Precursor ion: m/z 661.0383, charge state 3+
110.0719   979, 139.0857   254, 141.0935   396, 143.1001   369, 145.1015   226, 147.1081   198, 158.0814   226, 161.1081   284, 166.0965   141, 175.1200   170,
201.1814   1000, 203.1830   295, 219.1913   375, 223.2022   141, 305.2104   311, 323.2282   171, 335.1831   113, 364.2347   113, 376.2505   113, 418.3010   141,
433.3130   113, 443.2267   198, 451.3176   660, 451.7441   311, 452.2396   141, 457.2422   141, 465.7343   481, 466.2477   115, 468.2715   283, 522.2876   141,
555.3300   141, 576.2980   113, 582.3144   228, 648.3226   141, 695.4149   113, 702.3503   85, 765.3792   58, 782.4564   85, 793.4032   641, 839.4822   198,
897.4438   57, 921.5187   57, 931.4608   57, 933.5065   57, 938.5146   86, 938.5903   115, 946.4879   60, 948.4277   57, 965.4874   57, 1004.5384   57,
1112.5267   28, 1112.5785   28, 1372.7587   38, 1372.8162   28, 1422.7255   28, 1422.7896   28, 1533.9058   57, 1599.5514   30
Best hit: [+304.2054]-YGGPNHIVGSPFK[+304.2054] (prob. 99%)
PTMs: an iTRAQ 8-plex tag on the N-terminus and an iTRAQ 8-plex tag on K13 | Formula: C78[13C]14H141N23[15N]2O23 | Calculated monoisotopic mass: 1980.1043 Da | Precursor error: -5.6 ppm | Cleavages seen: 8 of 12 | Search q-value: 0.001 | Protein: Filamin-B (FLNB, O75369) | Location: 2456-2468 | Taxon: Homo sapiens | Measured neutral mass: 1980.093 Da | Residues the ladder does not order: P4-N5, S10-F12
Peaks accounted for: y1 at 451.3176; y4 at 782.4564; y5 at 839.4822; b1 at 468.2715; b3 at 582.3144; b5 at 793.4032; b6 2+ at 465.7343; b7 2+ at 522.2876; y6-NH3 at 921.5187; immonium H at 110.0719; whole tag at 305.2104

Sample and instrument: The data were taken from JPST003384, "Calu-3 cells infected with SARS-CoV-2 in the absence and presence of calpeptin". Species sampled: Homo sapiens. Experimental condition: strain: Calu-3; material: cells. Digested with trypsin. These spectra were measured on TripleTOF 5600.